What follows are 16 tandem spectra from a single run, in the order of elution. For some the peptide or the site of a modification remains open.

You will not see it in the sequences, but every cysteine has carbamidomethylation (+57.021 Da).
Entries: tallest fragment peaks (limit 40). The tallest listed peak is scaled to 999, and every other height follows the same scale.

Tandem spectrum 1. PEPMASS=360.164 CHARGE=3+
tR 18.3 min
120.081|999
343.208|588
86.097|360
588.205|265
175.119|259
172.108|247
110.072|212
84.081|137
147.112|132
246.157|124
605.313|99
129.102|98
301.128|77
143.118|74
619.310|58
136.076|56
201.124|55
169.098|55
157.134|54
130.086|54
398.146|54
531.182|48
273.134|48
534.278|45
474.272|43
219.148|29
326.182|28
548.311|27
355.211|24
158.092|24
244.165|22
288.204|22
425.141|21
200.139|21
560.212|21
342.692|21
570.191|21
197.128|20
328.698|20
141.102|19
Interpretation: HYDDGFPAR as its M+1 isotope - firm
Peak identities:
120.081|999 <imm(F)>
343.208|588 <y(3)>
86.097|360 <?>
588.205|265 <b(5)>
175.119|259 <y(1)>
172.108|247 <y(3)^2+>
110.072|212 <imm(H)>
84.081|137 <?>
147.112|132 <?>
246.157|124 <y(2)>
605.313|99 <?>
129.102|98 <?>
301.128|77 <b(2)>
143.118|74 <?>
619.310|58 <?>
136.076|56 <imm(Y)>
201.124|55 <?>
169.098|55 <int. PA>
157.134|54 <?>
130.086|54 <?>
398.146|54 <b(3)-18>
531.182|48 <b(4)>
273.134|48 <a(2)>
534.278|45 <?>
474.272|43 <?>
219.148|29 <?>
326.182|28 <y(3)-17>
548.311|27 <?>
355.211|24 <?>
158.092|24 <y(1)-17>
244.165|22 <?>
288.204|22 <?>
425.141|21 <?>
200.139|21 <?>
560.212|21 <a(5)>
342.692|21 <?>
570.191|21 <b(5)-18>
197.128|20 <?>
328.698|20 <?>
141.102|19 <int. PA-28>

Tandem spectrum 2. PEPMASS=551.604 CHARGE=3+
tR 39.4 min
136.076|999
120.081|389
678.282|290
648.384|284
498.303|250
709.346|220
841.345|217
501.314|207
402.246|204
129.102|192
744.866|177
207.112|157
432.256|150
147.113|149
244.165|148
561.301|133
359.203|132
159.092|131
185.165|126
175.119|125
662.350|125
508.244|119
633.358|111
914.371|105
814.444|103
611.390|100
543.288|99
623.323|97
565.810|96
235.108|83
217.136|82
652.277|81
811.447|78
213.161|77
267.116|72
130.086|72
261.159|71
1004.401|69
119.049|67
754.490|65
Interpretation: RYAGDDYYFVINR as its M+1 isotope - firm
Peak identities:
136.076|999 <imm(Y)>
120.081|389 <imm(F)>
678.282|290 <b(6)>
648.384|284 <y(5)>
498.303|250 <?>
709.346|220 <?>
841.345|217 <b(7)>
501.314|207 <y(4)>
402.246|204 <y(3)>
129.102|192 <?>
744.866|177 <?>
207.112|157 <int. YA-28>
432.256|150 <?>
147.113|149 <?>
244.165|148 <?>
561.301|133 <?>
359.203|132 <?>
159.092|131 <?>
185.165|126 <int. VI-28>
175.119|125 <y(1)>
662.350|125 <?>
508.244|119 <?>
633.358|111 <?>
914.371|105 <?>
814.444|103 <?>
611.390|100 <?>
543.288|99 <?>
623.323|97 <?>
565.810|96 <?>
235.108|83 <int. YA>
217.136|82 <?>
652.277|81 <?>
811.447|78 <y(6)>
213.161|77 <int. VI>
267.116|72 <?>
130.086|72 <?>
261.159|71 <?>
1004.401|69 <b(8)>
119.049|67 <?>
754.490|65 <?>

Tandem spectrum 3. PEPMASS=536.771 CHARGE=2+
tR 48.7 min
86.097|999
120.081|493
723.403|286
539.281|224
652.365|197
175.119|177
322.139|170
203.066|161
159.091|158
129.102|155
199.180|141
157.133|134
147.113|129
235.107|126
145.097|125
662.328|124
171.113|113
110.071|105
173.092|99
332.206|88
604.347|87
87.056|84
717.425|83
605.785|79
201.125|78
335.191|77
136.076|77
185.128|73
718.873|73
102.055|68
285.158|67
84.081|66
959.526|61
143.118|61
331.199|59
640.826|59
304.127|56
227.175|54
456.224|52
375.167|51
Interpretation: SN[Deamidated]FALGFSTK - firm
Peak identities:
86.097|999 <imm(L/I)>
120.081|493 <imm(F)>
723.403|286 <y(7)>
539.281|224 <y(5)>
652.365|197 <y(6)>
175.119|177 <?>
322.139|170 <a(3)>
203.066|161 <b(2)>
159.091|158 <?>
129.102|155 <y(1)-18>
199.180|141 <?>
157.133|134 <int. AL-28>
147.113|129 <y(1)>
235.107|126 <int. FS>
145.097|125 <?>
662.328|124 <?>
171.113|113 <int. LG>
110.071|105 <?>
173.092|99 <?>
332.206|88 <?>
604.347|87 <?>
87.056|84 <?>
717.425|83 <?>
605.785|79 <?>
201.125|78 <?>
335.191|77 <y(3)>
136.076|77 <?>
185.128|73 <int. AL>
718.873|73 <?>
102.055|68 <?>
285.158|67 <?>
84.081|66 <imm(K-17)>
959.526|61 <?>
143.118|61 <int. LG-28>
331.199|59 <?>
640.826|59 <?>
304.127|56 <?>
227.175|54 <?>
456.224|52 <?>
375.167|51 <?>

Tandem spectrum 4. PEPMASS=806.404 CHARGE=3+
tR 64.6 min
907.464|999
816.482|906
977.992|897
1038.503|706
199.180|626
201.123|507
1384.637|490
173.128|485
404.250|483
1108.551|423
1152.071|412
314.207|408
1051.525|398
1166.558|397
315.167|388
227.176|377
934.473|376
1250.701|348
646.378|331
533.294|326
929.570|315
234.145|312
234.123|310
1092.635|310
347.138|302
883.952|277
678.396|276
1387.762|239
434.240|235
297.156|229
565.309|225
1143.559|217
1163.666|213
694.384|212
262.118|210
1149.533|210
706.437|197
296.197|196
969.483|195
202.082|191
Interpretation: LSNFSTSYEHSAYIGLLEGLSK as its M+1 isotope - firm
Peak identities:
907.464|999 <?>
816.482|906 <y(8)>
977.992|897 <y(18)^2+>
1038.503|706 <?>
199.180|626 <int. LL-28>
201.123|507 <b(2)>
1384.637|490 <?>
173.128|485 <a(2)>
404.250|483 <y(4)>
1108.551|423 <y(20)^2+>
1152.071|412 <y(21)^2+>
314.207|408 <?>
1051.525|398 <y(19)^2+>
1166.558|397 <?>
315.167|388 <b(3)>
227.176|377 <int. LL>
934.473|376 <y(17)^2+>
1250.701|348 <y(12)>
646.378|331 <y(6)>
533.294|326 <y(5)>
929.570|315 <y(9)>
234.145|312 <y(2)>
234.123|310 <int. NF-28>
1092.635|310 <y(10)>
347.138|302 <?>
883.952|277 <y(16)^2+>
678.396|276 <?>
1387.762|239 <y(13)>
434.240|235 <?>
297.156|229 <b(3)-18>
565.309|225 <?>
1143.559|217 <y(21)-17^2+>
1163.666|213 <y(11)>
694.384|212 <y(13)^2+>
262.118|210 <int. NF>
1149.533|210 <?>
706.437|197 <?>
296.197|196 <?>
969.483|195 <y(18)-17^2+>
202.082|191 <int. SN>

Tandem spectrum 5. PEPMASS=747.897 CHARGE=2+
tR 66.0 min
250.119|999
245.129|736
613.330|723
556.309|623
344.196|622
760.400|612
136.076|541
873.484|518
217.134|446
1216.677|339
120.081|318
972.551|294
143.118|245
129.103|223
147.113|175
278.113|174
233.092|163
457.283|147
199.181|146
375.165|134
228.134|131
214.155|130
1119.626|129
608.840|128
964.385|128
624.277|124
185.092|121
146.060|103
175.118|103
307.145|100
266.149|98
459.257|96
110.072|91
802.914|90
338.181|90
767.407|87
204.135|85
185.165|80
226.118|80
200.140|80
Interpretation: NYPFVIFGPPGTGK as its M+1 isotope - firm
Peak identities:
250.119|999 <a(2)>
245.129|736 <int. PF>
613.330|723 <y(7)>
556.309|623 <y(6)>
344.196|622 <y(4)-18>
760.400|612 <y(8)>
136.076|541 <imm(Y)>
873.484|518 <y(9)>
217.134|446 <int. PF-28>
1216.677|339 <y(12)>
120.081|318 <imm(F)>
972.551|294 <y(10)>
143.118|245 <?>
129.103|223 <y(1)-18>
147.113|175 <y(1)>
278.113|174 <b(2)>
233.092|163 <?>
457.283|147 <int. PFVI>
199.181|146 <?>
375.165|134 <b(3)>
228.134|131 <?>
214.155|130 <?>
1119.626|129 <y(11)>
608.840|128 <y(12)^2+>
964.385|128 <?>
624.277|124 <?>
185.092|121 <?>
146.060|103 <?>
175.118|103 <?>
307.145|100 <?>
266.149|98 <?>
459.257|96 <y(5)>
110.072|91 <?>
802.914|90 <?>
338.181|90 <?>
767.407|87 <?>
204.135|85 <y(2)>
185.165|80 <?>
226.118|80 <?>
200.140|80 <?>

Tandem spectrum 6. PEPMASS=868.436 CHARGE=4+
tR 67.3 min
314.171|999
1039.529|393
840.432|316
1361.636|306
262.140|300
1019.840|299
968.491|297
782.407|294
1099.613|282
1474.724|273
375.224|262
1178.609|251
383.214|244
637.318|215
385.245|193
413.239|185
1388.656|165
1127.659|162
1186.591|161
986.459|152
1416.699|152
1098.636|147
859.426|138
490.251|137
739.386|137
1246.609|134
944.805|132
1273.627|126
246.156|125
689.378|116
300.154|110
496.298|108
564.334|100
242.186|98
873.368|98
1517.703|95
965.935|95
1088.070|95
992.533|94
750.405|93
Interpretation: IAEVPQ[Deamidated]PIHLQTLVYSYEDSFAQTNEIHAR - tentative; IAEVPQPIHLQTLVYSYEDSFAQTNEIHAR as its M+1 isotope - speculative; IAEVPQPIHLQ[Deamidated]TLVYSYEDSFAQTNEIHAR - speculative
Peak identities for the leading candidate:
314.171|999 <b(3)>
1039.529|393 <y(9)>
840.432|316 <y(7)>
1361.636|306 <?>
262.140|300 <?>
1019.840|299 <?>
968.491|297 <y(8)>
782.407|294 <?>
1099.613|282 <b(10)>
1474.724|273 <?>
375.224|262 <?>
1178.609|251 <?>
383.214|244 <y(3)>
637.318|215 <y(11)^2+>
385.245|193 <a(4)>
413.239|185 <b(4)>
1388.656|165 <y(12)>
1127.659|162 <?>
1186.591|161 <y(10)>
986.459|152 <?>
1416.699|152 <y(24)^2+>
1098.636|147 <?>
859.426|138 <?>
490.251|137 <?>
739.386|137 <y(6)>
1246.609|134 <?>
944.805|132 <y(24)^3+>
1273.627|126 <y(11)>
246.156|125 <y(2)>
689.378|116 <?>
300.154|110 <int. AEV>
496.298|108 <y(4)>
564.334|100 <?>
242.186|98 <?>
873.368|98 <?>
1517.703|95 <y(13)>
965.935|95 <y(16)^2+>
1088.070|95 <?>
992.533|94 <?>
750.405|93 <?>

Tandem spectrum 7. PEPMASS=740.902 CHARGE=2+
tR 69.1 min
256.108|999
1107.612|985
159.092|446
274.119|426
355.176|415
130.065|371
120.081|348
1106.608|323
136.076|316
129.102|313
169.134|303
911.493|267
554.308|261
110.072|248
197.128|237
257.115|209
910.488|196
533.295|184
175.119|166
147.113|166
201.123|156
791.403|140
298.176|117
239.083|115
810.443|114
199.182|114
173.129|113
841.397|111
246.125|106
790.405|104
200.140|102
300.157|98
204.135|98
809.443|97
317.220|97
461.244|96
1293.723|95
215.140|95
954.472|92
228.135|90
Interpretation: WSVPVTYITDLGK as its M+2 isotope - firm
Peak identities:
256.108|999 <b(2)-18>
1107.612|985 <y(10) iso1>
159.092|446 <imm(W)>
274.119|426 <b(2)>
355.176|415 <b(3)-18>
130.065|371 <?>
120.081|348 <?>
1106.608|323 <y(10)>
136.076|316 <imm(Y)>
129.102|313 <y(1)-18>
169.134|303 <int. VP-28>
911.493|267 <y(8) iso1>
554.308|261 <?>
110.072|248 <?>
197.128|237 <int. VP>
257.115|209 <?>
910.488|196 <y(8)>
533.295|184 <y(5)>
175.119|166 <?>
147.113|166 <y(1)>
201.123|156 <int. VT>
791.403|140 <?>
298.176|117 <int. PVT>
239.083|115 <?>
810.443|114 <y(7) iso1>
199.182|114 <?>
173.129|113 <int. VT-28>
841.397|111 <?>
246.125|106 <a(2)>
790.405|104 <?>
200.140|102 <?>
300.157|98 <?>
204.135|98 <y(2)>
809.443|97 <y(7)>
317.220|97 <y(3)>
461.244|96 <int. PVTY>
1293.723|95 <?>
215.140|95 <int. IT>
954.472|92 <?>
228.135|90 <?>

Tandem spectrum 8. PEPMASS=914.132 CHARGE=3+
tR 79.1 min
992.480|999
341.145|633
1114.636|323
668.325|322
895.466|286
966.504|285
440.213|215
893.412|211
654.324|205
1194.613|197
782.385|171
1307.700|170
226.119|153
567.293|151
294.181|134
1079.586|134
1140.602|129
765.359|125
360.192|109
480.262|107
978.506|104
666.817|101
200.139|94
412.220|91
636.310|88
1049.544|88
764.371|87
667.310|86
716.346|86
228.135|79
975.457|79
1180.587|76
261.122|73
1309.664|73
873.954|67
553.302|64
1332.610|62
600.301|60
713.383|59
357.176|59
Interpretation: NLEAAHQEVPQDVLDLALQSSWFK as its M+2 isotope - firm
Peak identities:
992.480|999 <b(9)>
341.145|633 <int. PQD>
1114.636|323 <?>
668.325|322 <int. PQDVLD>
895.466|286 <y(7)>
966.504|285 <y(8)>
440.213|215 <int. VPQD>
893.412|211 <b(8)>
654.324|205 <y(5)>
1194.613|197 <y(10)>
782.385|171 <y(6)>
1307.700|170 <y(11)>
226.119|153 <int. PQ>
567.293|151 <y(4)>
294.181|134 <y(2)>
1079.586|134 <y(9)>
1140.602|129 <?>
765.359|125 <y(6)-17>
360.192|109 <?>
480.262|107 <y(3)>
978.506|104 <?>
666.817|101 <b(12)^2+>
200.139|94 <a(2)>
412.220|91 <?>
636.310|88 <b(6)>
1049.544|88 <?>
764.371|87 <b(7)>
667.310|86 <?>
716.346|86 <b(13)^2+>
228.135|79 <b(2)>
975.457|79 <b(9)-17>
1180.587|76 <?>
261.122|73 <?>
1309.664|73 <?>
873.954|67 <y(15)^2+>
553.302|64 <int. PQDVL>
1332.610|62 <b(12)>
600.301|60 <b(11)-18^2+>
713.383|59 <?>
357.176|59 <b(3)>

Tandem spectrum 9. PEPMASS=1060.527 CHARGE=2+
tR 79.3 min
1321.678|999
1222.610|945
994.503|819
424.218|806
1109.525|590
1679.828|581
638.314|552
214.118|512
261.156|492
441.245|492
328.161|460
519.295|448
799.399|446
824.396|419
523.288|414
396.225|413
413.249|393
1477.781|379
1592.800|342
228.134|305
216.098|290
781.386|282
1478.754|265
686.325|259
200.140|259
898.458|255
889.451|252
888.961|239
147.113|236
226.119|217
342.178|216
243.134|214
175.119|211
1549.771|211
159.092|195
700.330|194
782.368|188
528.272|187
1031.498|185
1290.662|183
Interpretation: GGVNLSDGVVLDGLWDVYNK - good
Peak identities:
1321.678|999 <y(11)>
1222.610|945 <y(10)>
994.503|819 <y(8)>
424.218|806 <y(3)>
1109.525|590 <y(9)>
1679.828|581 <y(15)>
638.314|552 <y(5)>
214.118|512 <b(3)>
261.156|492 <y(2)>
441.245|492 <b(5)>
328.161|460 <b(4)>
519.295|448 <?>
799.399|446 <b(9)>
824.396|419 <y(6)>
523.288|414 <y(4)>
396.225|413 <?>
413.249|393 <a(5)>
1477.781|379 <y(13)>
1592.800|342 <y(14)>
228.134|305 <int. NL>
216.098|290 <?>
781.386|282 <b(9)-18>
1478.754|265 <?>
686.325|259 <?>
200.140|259 <int. NL-28>
898.458|255 <b(10)>
889.451|252 <?>
888.961|239 <?>
147.113|236 <y(1)>
226.119|217 <?>
342.178|216 <?>
243.134|214 <?>
175.119|211 <?>
1549.771|211 <?>
159.092|195 <imm(W)>
700.330|194 <b(8)>
782.368|188 <b(9)-17>
528.272|187 <b(6)>
1031.498|185 <?>
1290.662|183 <?>

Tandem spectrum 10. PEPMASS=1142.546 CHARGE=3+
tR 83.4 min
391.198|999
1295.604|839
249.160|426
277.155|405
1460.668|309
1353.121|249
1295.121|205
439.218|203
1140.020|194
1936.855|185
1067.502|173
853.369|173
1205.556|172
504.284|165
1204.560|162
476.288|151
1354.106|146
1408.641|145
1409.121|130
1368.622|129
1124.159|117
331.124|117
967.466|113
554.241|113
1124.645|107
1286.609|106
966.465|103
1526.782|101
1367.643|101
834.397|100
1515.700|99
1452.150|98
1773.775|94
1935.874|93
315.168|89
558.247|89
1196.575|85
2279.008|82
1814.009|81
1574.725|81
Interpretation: YLNLSQDPTLTQ[Deamidated]IYEEFYHTINNADYEK as its M+2 isotope - good
Peak identities:
391.198|999 <b(3)>
1295.604|839 <y(21)^2+>
249.160|426 <a(2)>
277.155|405 <b(2)>
1460.668|309 <y(24)^2+>
1353.121|249 <y(22)^2+>
1295.121|205 <?>
439.218|203 <y(3)>
1140.020|194 <y(18)^2+>
1936.855|185 <?>
1067.502|173 <y(9)>
853.369|173 <y(7)>
1205.556|172 <y(10) iso1>
504.284|165 <b(4)>
1204.560|162 <y(10)>
476.288|151 <a(4)>
1354.106|146 <?>
1408.641|145 <y(23)-17^2+>
1409.121|130 <?>
1368.622|129 <?>
1124.159|117 <?>
331.124|117 <int. SQD>
967.466|113 <y(8) iso1>
554.241|113 <y(4)>
1124.645|107 <?>
1286.609|106 <y(21)-18^2+>
966.465|103 <y(8)>
1526.782|101 <?>
1367.643|101 <y(11)>
834.397|100 <b(7)>
1515.700|99 <?>
1452.150|98 <y(24)-17^2+>
1773.775|94 <?>
1935.874|93 <y(15)>
315.168|89 <int. NLS>
558.247|89 <?>
1196.575|85 <y(19)^2+>
2279.008|82 <y(18)>
1814.009|81 <?>
1574.725|81 <b(26)^2+>

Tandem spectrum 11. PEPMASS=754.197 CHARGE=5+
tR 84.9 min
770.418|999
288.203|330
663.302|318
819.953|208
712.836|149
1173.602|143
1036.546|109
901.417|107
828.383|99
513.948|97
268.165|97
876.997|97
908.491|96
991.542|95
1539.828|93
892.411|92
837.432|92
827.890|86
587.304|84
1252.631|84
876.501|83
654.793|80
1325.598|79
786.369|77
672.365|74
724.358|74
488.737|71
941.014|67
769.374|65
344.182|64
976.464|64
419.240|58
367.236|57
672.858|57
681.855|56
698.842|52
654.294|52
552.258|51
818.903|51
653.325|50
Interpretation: VLPLAHPMSQNFSDVFTELVPVAVHQALASYDIR as its M+2 isotope - good
Peak identities:
770.418|999 <y(14)^2+>
288.203|330 <y(2)>
663.302|318 <?>
819.953|208 <y(15)^2+>
712.836|149 <?>
1173.602|143 <y(10)>
1036.546|109 <y(9)>
901.417|107 <?>
828.383|99 <?>
513.948|97 <y(14)^3+>
268.165|97 <int. PVA>
876.997|97 <y(16)^2+ iso1>
908.491|96 <y(8)>
991.542|95 <y(18)^2+>
1539.828|93 <y(14)>
892.411|92 <?>
837.432|92 <?>
827.890|86 <?>
587.304|84 <y(10)^2+>
1252.631|84 <?>
876.501|83 <y(16)^2+>
654.793|80 <?>
1325.598|79 <?>
786.369|77 <?>
672.365|74 <y(12)^2+>
724.358|74 <y(6)>
488.737|71 <?>
941.014|67 <y(17)^2+>
769.374|65 <b(14)^2+>
344.182|64 <int. TEL>
976.464|64 <?>
419.240|58 <int. PLAH>
367.236|57 <int. VPVA>
672.858|57 <?>
681.855|56 <?>
698.842|52 <?>
654.294|52 <?>
552.258|51 <?>
818.903|51 <b(15)^2+>
653.325|50 <y(5)>

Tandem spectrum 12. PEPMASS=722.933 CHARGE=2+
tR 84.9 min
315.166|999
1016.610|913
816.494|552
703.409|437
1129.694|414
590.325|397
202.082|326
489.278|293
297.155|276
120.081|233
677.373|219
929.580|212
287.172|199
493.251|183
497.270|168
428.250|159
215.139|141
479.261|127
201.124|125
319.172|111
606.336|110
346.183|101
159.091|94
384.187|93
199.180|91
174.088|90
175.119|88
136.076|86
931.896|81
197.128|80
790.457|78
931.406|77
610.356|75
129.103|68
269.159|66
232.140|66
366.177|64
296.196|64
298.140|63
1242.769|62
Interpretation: NSLISILLTGLSGR as its M+1 isotope - firm
Peak identities:
315.166|999 <b(3)>
1016.610|913 <y(10)>
816.494|552 <y(8)>
703.409|437 <y(7)>
1129.694|414 <y(11)>
590.325|397 <y(6)>
202.082|326 <b(2)>
489.278|293 <y(5)>
297.155|276 <b(3)-18>
120.081|233 <?>
677.373|219 <?>
929.580|212 <y(9)>
287.172|199 <a(3)>
493.251|183 <?>
497.270|168 <b(5)-18>
428.250|159 <b(4)>
215.139|141 <int. LT>
479.261|127 <?>
201.124|125 <int. SL>
319.172|111 <y(3)>
606.336|110 <?>
346.183|101 <?>
159.091|94 <?>
384.187|93 <?>
199.180|91 <?>
174.088|90 <a(2)>
175.119|88 <y(1)>
136.076|86 <?>
931.896|81 <?>
197.128|80 <int. LT-18>
790.457|78 <?>
931.406|77 <?>
610.356|75 <b(6)-18>
129.103|68 <?>
269.159|66 <?>
232.140|66 <y(2)>
366.177|64 <?>
296.196|64 <?>
298.140|63 <b(3)-17>
1242.769|62 <y(12)>

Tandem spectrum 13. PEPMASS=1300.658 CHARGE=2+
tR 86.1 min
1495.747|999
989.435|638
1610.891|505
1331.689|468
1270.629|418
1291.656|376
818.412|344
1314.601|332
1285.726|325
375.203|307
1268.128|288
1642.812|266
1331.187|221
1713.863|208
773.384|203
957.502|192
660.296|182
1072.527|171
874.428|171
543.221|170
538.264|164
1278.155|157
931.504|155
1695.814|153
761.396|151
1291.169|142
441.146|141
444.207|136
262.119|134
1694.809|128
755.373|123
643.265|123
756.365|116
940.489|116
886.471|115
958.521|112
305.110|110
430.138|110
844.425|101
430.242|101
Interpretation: DNMSIVLIAFPGAPTPTPEAVMAEK as its M+1 isotope - good
Peak identities:
1495.747|999 <y(15)>
989.435|638 <?>
1610.891|505 <?>
1331.689|468 <?>
1270.629|418 <y(12)>
1291.656|376 <parent-17^2+>
818.412|344 <?>
1314.601|332 <?>
1285.726|325 <?>
375.203|307 <?>
1268.128|288 <?>
1642.812|266 <y(16)>
1331.187|221 <?>
1713.863|208 <y(17)>
773.384|203 <b(7)>
957.502|192 <b(9)>
660.296|182 <b(6)>
1072.527|171 <y(10)>
874.428|171 <y(8)>
543.221|170 <b(5)-18>
538.264|164 <?>
1278.155|157 <?>
931.504|155 <?>
1695.814|153 <y(17)-18>
761.396|151 <?>
1291.169|142 <parent-18^2+>
441.146|141 <?>
444.207|136 <?>
262.119|134 <?>
1694.809|128 <?>
755.373|123 <b(7)-18>
643.265|123 <b(6)-17>
756.365|116 <b(7)-17>
940.489|116 <b(9)-17>
886.471|115 <b(8)>
958.521|112 <?>
305.110|110 <?>
430.138|110 <b(4)-18>
844.425|101 <?>
430.242|101 <?>

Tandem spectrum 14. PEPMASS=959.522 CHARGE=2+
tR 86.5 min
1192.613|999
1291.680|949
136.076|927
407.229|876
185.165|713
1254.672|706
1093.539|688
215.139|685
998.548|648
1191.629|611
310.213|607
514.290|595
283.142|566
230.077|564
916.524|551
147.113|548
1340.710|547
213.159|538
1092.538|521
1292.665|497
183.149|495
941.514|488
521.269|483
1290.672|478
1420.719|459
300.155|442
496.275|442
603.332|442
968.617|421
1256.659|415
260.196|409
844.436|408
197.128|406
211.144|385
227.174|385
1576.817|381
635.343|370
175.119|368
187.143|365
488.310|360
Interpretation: LTLADIVVACNLLN[Deamidated]PYK - speculative; LTLADIVVACN[Deamidated]LLNPYK - speculative
Peak identities for the leading candidate:
1192.613|999 <y(10)>
1291.680|949 <y(11)>
136.076|927 <imm(Y)>
407.229|876 <y(3)>
185.165|713 <?>
1254.672|706 <?>
1093.539|688 <y(9)>
215.139|685 <b(2)>
998.548|648 <?>
1191.629|611 <?>
310.213|607 <b(3)-18>
514.290|595 <b(5)>
283.142|566 <?>
230.077|564 <?>
916.524|551 <?>
147.113|548 <y(1)>
1340.710|547 <?>
213.159|538 <?>
1092.538|521 <?>
1292.665|497 <?>
183.149|495 <?>
941.514|488 <?>
521.269|483 <?>
1290.672|478 <?>
1420.719|459 <?>
300.155|442 <int. LAD>
496.275|442 <b(5)-18>
603.332|442 <?>
968.617|421 <?>
1256.659|415 <?>
260.196|409 <?>
844.436|408 <?>
197.128|406 <b(2)-18>
211.144|385 <?>
227.174|385 <?>
1576.817|381 <?>
635.343|370 <y(5)>
175.119|368 <?>
187.143|365 <a(2)>
488.310|360 <?>

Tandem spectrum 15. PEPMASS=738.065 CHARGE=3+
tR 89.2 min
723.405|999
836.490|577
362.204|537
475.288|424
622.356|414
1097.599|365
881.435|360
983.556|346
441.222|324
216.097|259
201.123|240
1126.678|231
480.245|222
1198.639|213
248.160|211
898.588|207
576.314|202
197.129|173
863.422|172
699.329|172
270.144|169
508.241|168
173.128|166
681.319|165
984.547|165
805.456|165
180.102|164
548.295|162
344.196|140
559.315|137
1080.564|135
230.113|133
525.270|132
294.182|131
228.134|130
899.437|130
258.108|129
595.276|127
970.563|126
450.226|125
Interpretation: QEGPLSSLSLTNFLTFLNTK as its M+2 isotope - firm
Peak identities:
723.405|999 <y(6)>
836.490|577 <y(7)>
362.204|537 <y(3)>
475.288|424 <y(4)>
622.356|414 <y(5)>
1097.599|365 <y(9)>
881.435|360 <b(9)-18>
983.556|346 <y(8)>
441.222|324 <?>
216.097|259 <int. TN>
201.123|240 <int. LS>
1126.678|231 <?>
480.245|222 <?>
1198.639|213 <y(10)>
248.160|211 <y(2)>
898.588|207 <?>
576.314|202 <?>
197.129|173 <?>
863.422|172 <?>
699.329|172 <b(7)>
270.144|169 <?>
508.241|168 <b(5)-17>
173.128|166 <int. LS-28>
681.319|165 <b(7)-18>
984.547|165 <?>
805.456|165 <?>
180.102|164 <?>
548.295|162 <?>
344.196|140 <y(3)-18>
559.315|137 <?>
1080.564|135 <y(9)-17>
230.113|133 <a(2)>
525.270|132 <b(5)>
294.182|131 <?>
228.134|130 <int. LN>
899.437|130 <b(9)>
258.108|129 <b(2)>
595.276|127 <b(6)-17>
970.563|126 <?>
450.226|125 <?>

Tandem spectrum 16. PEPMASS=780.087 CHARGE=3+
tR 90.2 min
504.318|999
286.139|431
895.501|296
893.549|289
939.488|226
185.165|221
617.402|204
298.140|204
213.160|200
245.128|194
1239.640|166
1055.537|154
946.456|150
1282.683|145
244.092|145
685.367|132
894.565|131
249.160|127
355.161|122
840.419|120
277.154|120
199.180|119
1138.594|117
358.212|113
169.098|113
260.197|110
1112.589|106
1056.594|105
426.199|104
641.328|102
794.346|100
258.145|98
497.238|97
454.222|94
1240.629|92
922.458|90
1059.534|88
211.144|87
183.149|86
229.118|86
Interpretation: VADISMGLLTIYLDTAQDLQR as its M+2 isotope - tentative
Peak identities:
504.318|999 <?>
286.139|431 <b(3)>
895.501|296 <?>
893.549|289 <?>
939.488|226 <?>
185.165|221 <?>
617.402|204 <?>
298.140|204 <?>
213.160|200 <?>
245.128|194 <?>
1239.640|166 <?>
1055.537|154 <?>
946.456|150 <y(8)>
1282.683|145 <?>
244.092|145 <?>
685.367|132 <?>
894.565|131 <?>
249.160|127 <?>
355.161|122 <?>
840.419|120 <?>
277.154|120 <?>
199.180|119 <?>
1138.594|117 <?>
358.212|113 <?>
169.098|113 <?>
260.197|110 <?>
1112.589|106 <?>
1056.594|105 <?>
426.199|104 <?>
641.328|102 <y(5)-18>
794.346|100 <?>
258.145|98 <a(3)>
497.238|97 <?>
454.222|94 <?>
1240.629|92 <?>
922.458|90 <?>
1059.534|88 <y(9)>
211.144|87 <?>
183.149|86 <?>
229.118|86 <?>

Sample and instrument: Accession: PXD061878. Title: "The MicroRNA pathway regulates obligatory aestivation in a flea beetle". In terms of species, the sample is from Psylliodes chrysocephalus. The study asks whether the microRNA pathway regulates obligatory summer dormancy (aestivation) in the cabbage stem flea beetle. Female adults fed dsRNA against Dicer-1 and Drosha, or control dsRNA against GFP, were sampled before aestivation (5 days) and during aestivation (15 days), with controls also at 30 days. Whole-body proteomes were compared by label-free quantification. The sample: material: whole body, adult females (pool of 4). Peptides were produced with trypsin as the protease. Instrument: Q Exactive; fragmentation: HCD.